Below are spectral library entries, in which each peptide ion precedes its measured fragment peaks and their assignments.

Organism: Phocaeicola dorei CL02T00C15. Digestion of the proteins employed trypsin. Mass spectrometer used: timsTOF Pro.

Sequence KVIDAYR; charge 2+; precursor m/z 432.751
227.127/9
276.066/8
300.116/6
301.137/6
313.187/7
321.154/18 = y(2)-NH3
328.191/7
332.693/9
333.163/7
349.161/10
373.702/9
379.692/6
379.858/6
382.714/10
386.217/8
386.698/10
389.175/8
395.706/27
400.694/7
406.216/11
407.527/8
409.219/22 = y(3)
415.230/14
417.242/6
423.694/6
423.720/8
424.237/6 = parent-NH3^2+
424.743/12
428.215/7
435.189/7
442.721/8
469.231/8
478.584/9
497.745/8
507.223/7 = y(4)-NH3
508.250/7
524.247/49 = y(4)
534.235/6
542.304/7
570.334/20
577.298/6
588.306/7
598.344/6
601.332/12
606.318/18
621.285/7
627.351/6
637.329/100 = y(5)
639.359/6
641.350/7
655.324/12
664.296/7
669.312/9
689.199/8
692.408/8
693.356/6
696.362/10
714.391/10
719.350/11
736.391/71 = y(6)
746.366/9
758.354/7
765.430/6
790.408/13
Confidence in the match: 95%